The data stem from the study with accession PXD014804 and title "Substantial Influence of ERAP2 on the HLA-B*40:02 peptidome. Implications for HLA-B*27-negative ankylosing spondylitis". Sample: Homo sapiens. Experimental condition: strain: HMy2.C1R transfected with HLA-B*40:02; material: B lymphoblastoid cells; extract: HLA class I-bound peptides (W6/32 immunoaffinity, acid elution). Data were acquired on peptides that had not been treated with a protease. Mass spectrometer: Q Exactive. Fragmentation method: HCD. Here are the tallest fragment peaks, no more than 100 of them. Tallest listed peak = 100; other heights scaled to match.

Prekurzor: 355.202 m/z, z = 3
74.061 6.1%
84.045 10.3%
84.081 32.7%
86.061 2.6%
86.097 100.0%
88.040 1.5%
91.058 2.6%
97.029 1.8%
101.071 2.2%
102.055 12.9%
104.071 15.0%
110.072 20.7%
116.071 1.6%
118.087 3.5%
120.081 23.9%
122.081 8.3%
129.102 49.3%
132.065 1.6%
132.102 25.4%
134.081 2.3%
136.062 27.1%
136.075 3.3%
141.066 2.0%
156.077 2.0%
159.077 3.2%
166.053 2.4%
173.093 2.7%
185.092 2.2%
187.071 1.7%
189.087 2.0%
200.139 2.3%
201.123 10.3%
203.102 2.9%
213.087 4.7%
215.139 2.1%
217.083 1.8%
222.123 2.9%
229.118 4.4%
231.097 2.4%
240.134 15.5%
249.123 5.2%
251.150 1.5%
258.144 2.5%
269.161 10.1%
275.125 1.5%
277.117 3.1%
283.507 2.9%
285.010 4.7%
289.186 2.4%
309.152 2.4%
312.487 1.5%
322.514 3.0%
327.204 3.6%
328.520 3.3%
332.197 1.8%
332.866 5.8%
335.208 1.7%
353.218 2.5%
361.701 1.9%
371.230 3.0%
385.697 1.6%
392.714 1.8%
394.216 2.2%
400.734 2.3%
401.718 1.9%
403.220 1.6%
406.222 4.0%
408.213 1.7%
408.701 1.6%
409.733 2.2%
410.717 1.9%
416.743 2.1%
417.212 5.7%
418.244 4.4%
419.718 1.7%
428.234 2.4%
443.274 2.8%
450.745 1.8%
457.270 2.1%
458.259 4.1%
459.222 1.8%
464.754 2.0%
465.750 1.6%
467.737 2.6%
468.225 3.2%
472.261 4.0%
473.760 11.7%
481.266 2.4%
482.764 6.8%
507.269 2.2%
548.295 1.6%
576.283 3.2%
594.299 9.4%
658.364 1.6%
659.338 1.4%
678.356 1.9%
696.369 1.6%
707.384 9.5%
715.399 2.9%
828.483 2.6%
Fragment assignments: immonium T = 74.06, immonium E-H2O = 84.05, immonium K-NH3 = 84.08, immonium L/I = 86.10, immonium E = 102.06, immonium H = 110.07, y1 = 132.10, a2 = 201.12, b2 = 229.12, y2-H2O = 251.15, y2 = 269.16, EKL-H2O internal = 353.22, EKL internal = 371.23, y3 = 406.22, y7-NH3(2+) = 409.73, y7(2+) = 418.24, EKLS internal = 458.26, y8-H2O(2+) = 473.76, y8(2+) = 482.76, y4 = 507.27, y5-H2O = 576.28, y5 = 594.30, y6 = 707.38
Sequence: VEKLSTHHL
Reliability: confident, 99%
PTMs: none | Elemental formula: C47H78N14O14 | Calculated monoisotopic mass: 1062.5822 Da | Explained intensity: 49% | Source protein: TBC1 domain family member 20 (TBC1D20, Q96BZ9) | Position in protein: 166-174 | Protein's organism: Homo sapiens | Measured neutral mass: 1062.584 Da